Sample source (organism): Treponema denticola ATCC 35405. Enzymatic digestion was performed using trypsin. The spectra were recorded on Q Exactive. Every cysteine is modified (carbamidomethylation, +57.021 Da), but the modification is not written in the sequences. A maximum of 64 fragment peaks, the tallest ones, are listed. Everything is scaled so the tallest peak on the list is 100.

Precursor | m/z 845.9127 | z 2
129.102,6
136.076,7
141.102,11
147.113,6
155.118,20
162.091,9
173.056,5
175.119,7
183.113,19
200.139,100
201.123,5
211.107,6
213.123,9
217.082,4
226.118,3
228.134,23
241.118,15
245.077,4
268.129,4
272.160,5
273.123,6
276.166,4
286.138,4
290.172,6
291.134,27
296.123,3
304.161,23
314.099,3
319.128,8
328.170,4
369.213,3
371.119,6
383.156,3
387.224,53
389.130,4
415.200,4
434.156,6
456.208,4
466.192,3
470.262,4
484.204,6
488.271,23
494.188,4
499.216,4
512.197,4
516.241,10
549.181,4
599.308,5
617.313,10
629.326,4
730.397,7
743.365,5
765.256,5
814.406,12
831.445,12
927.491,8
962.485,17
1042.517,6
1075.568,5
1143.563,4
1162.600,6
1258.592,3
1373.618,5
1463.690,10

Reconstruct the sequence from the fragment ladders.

The precursor, m/z 845.9127 with charge state 2+, has neutral mass 1689.811 Da.

Starting from water plus a proton (19.018), the y series reads from the C-terminus:
y1 147.113: +128.095 = K
y2 290.172: +143.059 = E(+14.02)
y3 387.224: +97.052 = P
y4 488.271: +101.047 = T
y5 617.313: +129.042 = E
y6 730.397: +113.084 = L/I
y7 831.445: +101.048 = T
y8 962.485: +131.040 = M
y9 1075.568: +113.083 = L/I
y10 1162.600: +87.032 = S
y ion 1463.690: +301.090 = maybe D + W; order not shown
End of the y ladder to MH+: 227.13 = maybe A + R, or L/I + N, or Q + V; order not shown

Result: [227.13 Da][301.090 Da]SLMTLETPE[Methyl]K, incomplete where a mass is shown. L = Leu or Ile.

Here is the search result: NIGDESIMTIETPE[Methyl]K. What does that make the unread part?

Gap 227.13 -> NI (227.127)
Gap 301.090 -> GDE (301.091)
Total: 1689.813 Da calculated, 1689.811 Da from the precursor.

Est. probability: 90%
Annotated peaks: 129.102 [y_1-H2O], 147.113 [y_1], 173.056 [GD internal], 183.113 [SI-H2O internal], 200.139 [a_2], 201.123 [SI internal], 211.107 [b_2-NH3], 213.123 [PE[Methyl]-CO internal], 217.082 [ES internal], 228.134 [b_2], 241.118 [PE[Methyl] internal], 245.077 [DE internal], 268.129 [b_3-NH3], 272.160 [y_2-H2O], 286.138 [IGD internal], 290.172 [y_2], 369.213 [y_3-H2O], 383.156 [b_4-NH3], 387.224 [y_3], 389.130 [GDES internal], 470.262 [y_4-H2O], 488.271 [y_4], 512.197 [b_5-NH3], 599.308 [y_5-H2O], 617.313 [y_5], 730.397 [y_6], 831.445 [y_7], 962.485 [y_8], 1075.568 [y_9], 1162.600 [y_10], 1463.690 [y_13]